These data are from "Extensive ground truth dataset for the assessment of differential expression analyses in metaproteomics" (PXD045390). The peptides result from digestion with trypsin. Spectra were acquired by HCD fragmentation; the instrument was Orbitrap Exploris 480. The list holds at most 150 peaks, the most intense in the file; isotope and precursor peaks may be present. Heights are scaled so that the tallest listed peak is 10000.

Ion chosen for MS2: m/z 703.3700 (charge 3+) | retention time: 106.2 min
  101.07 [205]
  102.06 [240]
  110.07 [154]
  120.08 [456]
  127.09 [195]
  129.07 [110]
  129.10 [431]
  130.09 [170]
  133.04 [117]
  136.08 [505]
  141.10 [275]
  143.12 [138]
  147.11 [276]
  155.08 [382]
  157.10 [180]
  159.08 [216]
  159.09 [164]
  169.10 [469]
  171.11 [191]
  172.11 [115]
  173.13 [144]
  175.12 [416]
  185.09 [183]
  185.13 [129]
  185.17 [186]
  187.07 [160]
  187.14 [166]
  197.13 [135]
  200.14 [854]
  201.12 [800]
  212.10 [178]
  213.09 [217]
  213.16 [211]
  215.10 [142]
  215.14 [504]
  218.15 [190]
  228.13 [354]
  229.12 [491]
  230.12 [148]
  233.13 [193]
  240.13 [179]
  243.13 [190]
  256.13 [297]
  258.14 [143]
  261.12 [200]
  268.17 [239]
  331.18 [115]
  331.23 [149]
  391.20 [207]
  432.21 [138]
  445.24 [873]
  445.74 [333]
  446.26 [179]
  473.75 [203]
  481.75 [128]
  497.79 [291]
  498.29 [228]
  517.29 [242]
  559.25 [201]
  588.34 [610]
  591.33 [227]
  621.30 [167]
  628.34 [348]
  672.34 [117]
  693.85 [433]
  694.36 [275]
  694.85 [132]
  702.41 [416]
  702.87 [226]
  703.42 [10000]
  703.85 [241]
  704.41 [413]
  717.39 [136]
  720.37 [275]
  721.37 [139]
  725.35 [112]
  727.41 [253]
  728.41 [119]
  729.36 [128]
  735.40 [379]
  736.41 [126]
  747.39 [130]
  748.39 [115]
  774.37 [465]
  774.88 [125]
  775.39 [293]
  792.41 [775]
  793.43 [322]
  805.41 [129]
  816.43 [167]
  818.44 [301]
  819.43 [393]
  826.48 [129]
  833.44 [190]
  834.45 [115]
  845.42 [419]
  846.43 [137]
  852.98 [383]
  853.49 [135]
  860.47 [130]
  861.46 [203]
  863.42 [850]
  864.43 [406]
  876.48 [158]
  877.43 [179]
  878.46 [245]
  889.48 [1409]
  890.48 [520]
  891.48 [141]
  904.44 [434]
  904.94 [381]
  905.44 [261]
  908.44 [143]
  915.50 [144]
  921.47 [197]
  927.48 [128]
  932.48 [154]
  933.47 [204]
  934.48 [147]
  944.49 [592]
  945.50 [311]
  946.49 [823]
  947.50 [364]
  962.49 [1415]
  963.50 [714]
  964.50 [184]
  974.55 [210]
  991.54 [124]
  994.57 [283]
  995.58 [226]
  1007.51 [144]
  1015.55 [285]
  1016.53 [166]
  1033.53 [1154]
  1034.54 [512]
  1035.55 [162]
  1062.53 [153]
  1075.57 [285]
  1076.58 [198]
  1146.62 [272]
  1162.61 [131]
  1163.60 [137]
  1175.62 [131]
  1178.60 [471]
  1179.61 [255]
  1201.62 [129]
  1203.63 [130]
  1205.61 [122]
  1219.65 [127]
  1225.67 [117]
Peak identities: 147.11 is y1 +K, 218.15 is y2 +A, 331.23 is y3 +I, 446.26 is y4 +D, 517.29 is y5 +A, 588.34 is y6 +A, 735.40 is y7 +F, 792.41 is y8 +G, 889.48 is y9 +P, 445.24 is y9²⁺, 946.49 is y10 +G, 473.75 is y10²⁺, 1033.53 is y11 +S, 1146.62 is y12 +L, 933.47 is y19²⁺, 243.13 is b2 +EL, 863.42 is b8, 432.21 is b8²⁺, 962.49 is b9 +V, 481.75 is b9²⁺, 1075.57 is b10 +L, 1162.61 is b11 +S, 1219.65 is b12 +G, 129.10 is y1-H2O, 130.09 is y1-NH3, 200.14 is y2-H2O, 201.12 is y2-NH3, 717.39 is y7-H2O, 775.39 is y8-NH3, 818.44 is y17-H2O²⁺, 774.37 is b7-H2O, 845.42 is b8-H2O, 944.49 is b9-H2O, 1201.62 is b12-H2O, 102.06 is a1, 215.14 is a2, 127.09 is int. GP-CO, 143.12 is int. AV-CO, 155.08 is int. GP, 159.08 is int. AD-CO, 171.11 is int. AV, 185.09 is int. PD-CO, 185.13 is int. IA, 185.17 is int. VL-CO, 187.07 is int. AD, 212.10 is int. GPG, 213.09 is int. PD, 213.16 is int. VL, 229.12 is int. DI, 240.13 is int. LSG-H2O, 258.14 is int. LSG, 559.25 is int. PGFAAD, 621.30 is int. PDHSIA, 110.07 is immonium H, 120.08 is immonium F, 445.74 is y9²⁺ M+1, 846.43 is b8-H2O M+1, 864.43 is b8 M+1, 890.48 is y9 M+1, 891.48 is y9 M+2, 947.50 is y10 M+1, 963.50 is b9 M+1, 964.50 is b9 M+2, 1034.54 is y11 M+1, 1035.55 is y11 M+2, 1076.58 is b10 M+1
Possible sequences:
- ELPDHSIAVLSGPGFAADIAK, 99%
Share of listed intensity explained: 46% | Backbone bonds with an ion: 14 of 20 | From protein: Glycerol-3-phosphate dehydrogenase [NAD(P)+] (gpsA, Q1MAQ9) | Organism: Rhizobium johnstonii | Order taken from the database: E1-L2, P3-A8